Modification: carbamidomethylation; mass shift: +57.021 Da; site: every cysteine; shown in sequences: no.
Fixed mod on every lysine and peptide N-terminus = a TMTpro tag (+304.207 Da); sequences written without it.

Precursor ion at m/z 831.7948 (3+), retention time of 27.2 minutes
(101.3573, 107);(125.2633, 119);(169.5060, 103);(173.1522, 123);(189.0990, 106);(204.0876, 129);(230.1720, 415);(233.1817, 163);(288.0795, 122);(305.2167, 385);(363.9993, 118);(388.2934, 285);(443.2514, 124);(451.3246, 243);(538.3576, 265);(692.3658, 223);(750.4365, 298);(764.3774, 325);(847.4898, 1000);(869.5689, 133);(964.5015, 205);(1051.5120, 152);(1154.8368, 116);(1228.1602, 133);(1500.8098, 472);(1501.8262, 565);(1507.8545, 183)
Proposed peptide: QESDTVSYKPPDSK
Reliability: high, 99%
Mods: only the fixed ones
Monoisotopic mass: 2492.3580 Da
Precursor mass error: +1.8 ppm
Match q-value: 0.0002
Species: Mus musculus
Observed mass: 2492.363 Da
Order taken from the database: Q1-D4, T5-V6, Y8-K9, P11-D12
Interpreted peaks:
(101.3573, 107) ?;(125.2633, 119) ?;(169.5060, 103) ?;(173.1522, 123) ?;(189.0990, 106) ?;(204.0876, 129) ?;(230.1720, 415) ?;(233.1817, 163) ?;(288.0795, 122) ?;(305.2167, 385) tag ion;(363.9993, 118) ?;(388.2934, 285) ?;(443.2514, 124) ?;(451.3246, 243) y1;(538.3576, 265) y2;(692.3658, 223) ?;(750.4365, 298) y4;(764.3774, 325) b4;(847.4898, 1000) y5;(869.5689, 133) ?;(964.5015, 205) b6;(1051.5120, 152) b7;(1154.8368, 116) ?;(1228.1602, 133) ?;(1500.8098, 472) ?;(1501.8262, 565) ?;(1507.8545, 183) ?

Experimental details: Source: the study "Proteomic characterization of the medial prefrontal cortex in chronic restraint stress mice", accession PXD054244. The sample was sourced from Mus musculus. Conditions of this sample: material: medial prefrontal cortex. Proteins were proteolysed with trypsin. MS used: Orbitrap Fusion Lumos.